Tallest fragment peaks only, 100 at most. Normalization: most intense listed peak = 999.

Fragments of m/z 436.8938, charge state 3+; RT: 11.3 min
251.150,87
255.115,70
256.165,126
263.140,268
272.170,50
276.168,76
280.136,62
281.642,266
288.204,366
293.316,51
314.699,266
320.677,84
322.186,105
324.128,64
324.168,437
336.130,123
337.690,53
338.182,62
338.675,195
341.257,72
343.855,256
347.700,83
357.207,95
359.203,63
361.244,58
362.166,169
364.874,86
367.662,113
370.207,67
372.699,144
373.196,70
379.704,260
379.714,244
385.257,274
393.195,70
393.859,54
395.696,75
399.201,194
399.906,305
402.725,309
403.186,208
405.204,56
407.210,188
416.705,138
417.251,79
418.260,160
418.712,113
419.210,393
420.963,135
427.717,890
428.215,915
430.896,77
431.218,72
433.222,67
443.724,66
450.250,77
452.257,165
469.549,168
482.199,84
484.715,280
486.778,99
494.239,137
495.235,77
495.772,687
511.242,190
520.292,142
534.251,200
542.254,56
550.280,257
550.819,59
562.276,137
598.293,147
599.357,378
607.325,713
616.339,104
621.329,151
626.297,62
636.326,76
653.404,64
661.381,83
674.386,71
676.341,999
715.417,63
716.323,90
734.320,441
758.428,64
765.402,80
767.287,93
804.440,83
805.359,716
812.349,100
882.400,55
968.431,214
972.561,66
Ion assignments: 324.168 = y3 +PHA, 562.276 = y5 +TH, 281.642 = y5++, 734.320 = y7 +GD, 367.662 = y7++, 805.359 = y8 +A, 403.186 = y8++, 968.431 = y9 +Y, 484.715 = y9++, 534.251 = y10++ +V, 598.293 = y11++ +K, 399.201 = y11+++, 341.257 = b3 +LKV, 716.323 = y7-H2O, 430.896 = precursor-H2O+++, 431.218 = precursor-NH3+++
Leading candidate: LKVYAGDTHPHA (prob. 99%)
Elemental formula: C59H89N17O17; Mass error: -2.0 ppm; From protein: Large ribosomal subunit protein uL13 (rplM, Q1DAU5); Location: 129-140; Neutral mass: 1307.660 Da; Residues whose order the peaks leave open: G6-D7, T8-H9, P10-A12

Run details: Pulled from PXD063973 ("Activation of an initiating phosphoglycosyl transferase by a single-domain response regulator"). Taxonomy: Myxococcus xanthus DK 1622. Experimental condition: strain: DK1622 background; material: cells. The peptides result from digestion with trypsin. Mass spectrometer Orbitrap Exploris 480, fragmentation HCD.